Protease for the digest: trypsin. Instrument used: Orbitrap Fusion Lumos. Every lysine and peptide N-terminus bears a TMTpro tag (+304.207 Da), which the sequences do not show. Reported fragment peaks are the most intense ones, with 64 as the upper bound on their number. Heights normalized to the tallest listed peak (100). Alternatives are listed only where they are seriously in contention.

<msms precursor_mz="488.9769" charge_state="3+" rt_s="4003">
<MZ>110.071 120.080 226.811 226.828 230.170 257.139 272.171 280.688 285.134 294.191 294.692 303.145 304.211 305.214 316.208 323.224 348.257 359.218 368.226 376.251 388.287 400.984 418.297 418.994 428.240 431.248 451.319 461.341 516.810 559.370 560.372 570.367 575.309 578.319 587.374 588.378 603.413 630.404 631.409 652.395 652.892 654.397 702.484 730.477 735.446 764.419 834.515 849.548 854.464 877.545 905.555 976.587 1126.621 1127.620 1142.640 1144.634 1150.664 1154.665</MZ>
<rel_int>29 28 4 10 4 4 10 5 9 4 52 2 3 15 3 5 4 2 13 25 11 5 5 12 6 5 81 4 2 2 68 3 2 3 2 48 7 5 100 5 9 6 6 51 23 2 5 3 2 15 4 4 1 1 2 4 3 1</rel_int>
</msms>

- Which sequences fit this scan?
  AIAAVFHK
Assignment confidence: high, 99%

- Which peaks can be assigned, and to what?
  110.07: H immonium
120.08: F immonium
257.14: internal FH-CO
285.13: internal FH
294.69: y2^2
305.21: whole tag
348.26: a1
368.23: y3^2
376.25: b1
451.32: y1
461.34: a2
560.37: b3
570.37: y2-H2O
588.38: y2
603.41: a4
631.41: b4
702.48: a5
730.48: b5
735.45: y3
834.52: y4
849.55: a6
877.55: b6
905.56: y5
976.59: y6

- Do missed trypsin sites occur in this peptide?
  It has none.

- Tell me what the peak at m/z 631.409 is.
  You are looking at b4 at m/z 631.409, which corresponds to the first 4 residues (AIAA), charge 1+.

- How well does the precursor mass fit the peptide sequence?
  The theoretical value, m/z 488.9776, yields a relative error of -1.4 ppm.

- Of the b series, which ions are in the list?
  b1, b3, b4, b5 and b6.